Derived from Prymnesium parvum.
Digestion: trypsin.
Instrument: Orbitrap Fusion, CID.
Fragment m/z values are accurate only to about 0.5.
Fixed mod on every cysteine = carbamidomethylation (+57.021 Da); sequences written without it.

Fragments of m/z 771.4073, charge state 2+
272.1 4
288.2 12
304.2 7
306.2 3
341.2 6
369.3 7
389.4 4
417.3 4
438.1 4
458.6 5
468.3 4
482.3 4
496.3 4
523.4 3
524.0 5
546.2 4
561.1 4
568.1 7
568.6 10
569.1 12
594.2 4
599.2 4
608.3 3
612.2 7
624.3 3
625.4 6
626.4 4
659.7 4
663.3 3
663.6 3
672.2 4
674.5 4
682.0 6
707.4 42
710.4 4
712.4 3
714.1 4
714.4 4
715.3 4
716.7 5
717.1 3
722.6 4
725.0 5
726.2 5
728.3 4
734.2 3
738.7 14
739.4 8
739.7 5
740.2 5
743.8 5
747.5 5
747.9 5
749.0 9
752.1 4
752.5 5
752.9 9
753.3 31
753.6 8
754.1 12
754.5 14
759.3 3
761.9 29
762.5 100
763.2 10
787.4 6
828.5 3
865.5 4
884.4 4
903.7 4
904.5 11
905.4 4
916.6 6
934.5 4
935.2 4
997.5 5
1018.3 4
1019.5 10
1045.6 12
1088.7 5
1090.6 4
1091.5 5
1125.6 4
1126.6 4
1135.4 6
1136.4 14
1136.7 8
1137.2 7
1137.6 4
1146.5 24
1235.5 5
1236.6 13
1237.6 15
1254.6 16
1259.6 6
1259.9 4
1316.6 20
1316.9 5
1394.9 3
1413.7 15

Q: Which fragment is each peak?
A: 288.2 y2 +IR, 417.3 y3 +E, 546.2 y4 +E, 787.4 y6 +QI, 1045.6 y8 +EE, 1146.5 y9 +T, 1259.6 y10 +L, 1316.6 y11 +G, 1413.7 y12 +P, 707.4 y12^2, 626.4 b6, 1125.6 b10, 1254.6 b11 +E, 608.3 b6-H2O, 865.5 b8-H2O, 1236.6 b11-H2O, 1237.6 b11-NH3, 762.5 prec-H2O^2, 763.2 prec-NH3^2

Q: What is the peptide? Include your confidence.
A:
1) KPGLTEEQIEEIR: 0.99

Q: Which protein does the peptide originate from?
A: EF-hand domain-containing protein (AB1Y20_020399, A0AB34JUZ8), residues 44 to 56.

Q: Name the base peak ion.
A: That's prec-H2O^2 at m/z 762.5, in other words the whole peptide after loss of water.

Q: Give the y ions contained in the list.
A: y2, y3, y4, y6, y8, y9, y10, y11 and y12.

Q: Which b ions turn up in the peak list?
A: b6, b10 and b11.